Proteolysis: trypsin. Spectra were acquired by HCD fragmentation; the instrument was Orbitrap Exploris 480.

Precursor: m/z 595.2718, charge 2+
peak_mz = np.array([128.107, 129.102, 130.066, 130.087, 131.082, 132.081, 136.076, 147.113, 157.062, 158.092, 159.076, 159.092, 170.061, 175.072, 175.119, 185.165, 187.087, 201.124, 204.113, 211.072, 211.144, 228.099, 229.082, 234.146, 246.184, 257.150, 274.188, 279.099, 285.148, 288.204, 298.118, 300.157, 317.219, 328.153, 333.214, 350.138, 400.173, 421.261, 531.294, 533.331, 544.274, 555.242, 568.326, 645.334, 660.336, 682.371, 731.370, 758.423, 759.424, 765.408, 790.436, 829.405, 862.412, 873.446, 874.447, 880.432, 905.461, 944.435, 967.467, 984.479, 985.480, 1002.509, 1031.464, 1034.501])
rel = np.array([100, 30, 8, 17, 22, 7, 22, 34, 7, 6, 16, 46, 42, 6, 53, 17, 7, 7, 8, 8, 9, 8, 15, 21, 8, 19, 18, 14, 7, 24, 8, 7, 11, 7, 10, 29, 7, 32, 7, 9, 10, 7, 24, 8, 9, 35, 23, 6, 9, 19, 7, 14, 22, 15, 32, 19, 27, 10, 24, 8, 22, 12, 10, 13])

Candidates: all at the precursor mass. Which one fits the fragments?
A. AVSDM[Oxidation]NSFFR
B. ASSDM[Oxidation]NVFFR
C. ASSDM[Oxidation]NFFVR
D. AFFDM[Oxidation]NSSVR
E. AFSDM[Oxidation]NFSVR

C fits best. Matched b and y fragment ions: 1 for A, 7 for B, 9 for C, 2 for D and 2 for E.

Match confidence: 99%
Peak assignments:
y(1)	175.119
y(5)	682.371
y(3)	421.261
y(8)-CH4SO	967.467
y(4)	568.326
a(2)	131.082
y(6)-CH4SO	765.408
y(7)-CH4SO	880.432
y(2)	274.188
b(2)	159.076
y(6)	829.405
y(8)	1031.464
y(7)	944.435
b(3)-H2O	228.099
y(1)-NH3	158.092